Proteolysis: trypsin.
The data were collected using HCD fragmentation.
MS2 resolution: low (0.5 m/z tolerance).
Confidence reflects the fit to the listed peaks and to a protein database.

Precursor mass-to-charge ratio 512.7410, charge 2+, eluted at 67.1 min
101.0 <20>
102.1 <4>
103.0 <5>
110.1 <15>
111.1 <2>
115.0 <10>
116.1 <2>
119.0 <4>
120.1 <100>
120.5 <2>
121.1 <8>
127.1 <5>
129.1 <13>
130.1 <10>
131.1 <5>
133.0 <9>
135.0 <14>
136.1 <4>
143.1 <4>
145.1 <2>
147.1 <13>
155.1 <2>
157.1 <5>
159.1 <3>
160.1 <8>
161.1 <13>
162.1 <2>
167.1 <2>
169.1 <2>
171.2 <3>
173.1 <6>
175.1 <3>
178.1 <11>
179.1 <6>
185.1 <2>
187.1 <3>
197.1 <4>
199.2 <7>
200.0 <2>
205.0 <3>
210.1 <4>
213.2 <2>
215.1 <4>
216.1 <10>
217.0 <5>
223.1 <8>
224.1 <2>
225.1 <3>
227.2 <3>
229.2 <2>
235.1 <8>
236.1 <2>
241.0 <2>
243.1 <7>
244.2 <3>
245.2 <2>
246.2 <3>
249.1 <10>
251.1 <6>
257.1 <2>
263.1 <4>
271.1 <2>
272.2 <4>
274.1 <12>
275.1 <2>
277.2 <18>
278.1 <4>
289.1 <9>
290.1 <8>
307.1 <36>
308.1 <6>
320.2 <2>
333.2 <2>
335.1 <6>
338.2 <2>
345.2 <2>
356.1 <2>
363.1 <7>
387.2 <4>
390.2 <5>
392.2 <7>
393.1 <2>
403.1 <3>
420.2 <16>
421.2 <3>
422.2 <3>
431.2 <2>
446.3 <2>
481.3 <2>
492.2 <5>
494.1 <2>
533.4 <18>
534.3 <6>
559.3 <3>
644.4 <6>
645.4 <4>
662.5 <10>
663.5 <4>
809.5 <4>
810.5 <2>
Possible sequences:
1. (carb)-GDFELLC(cam)K | 0.85
PTMs: carbamylation on the N-terminus and carbamidomethylation on C7
Chemical formula: C44H69N11O15S
Calculated monoisotopic mass: 1023.4695 Da
Error: -2.0 ppm
Bonds covered: 7 of 7
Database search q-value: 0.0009
Precursor neutral mass: 1023.467 Da
Residues whose order the peaks leave open: none
Matched peaks: y1+ = 147.1, y2+ = 307.1, y3+ = 420.2, y4+ = 533.4, y5+ = 662.5, y6+ = 809.5, b1+ = 101.0, b2+ = 216.1, b3+ = 363.1, b4+ = 492.2, y1-H2O+ = 129.1, y2-H2O+ = 289.1, a3+ = 335.1, immonium F = 120.1, y3+ M+1 = 421.2, y4+ M+1 = 534.3, y5+ M+1 = 663.5, y6+ M+1 = 810.5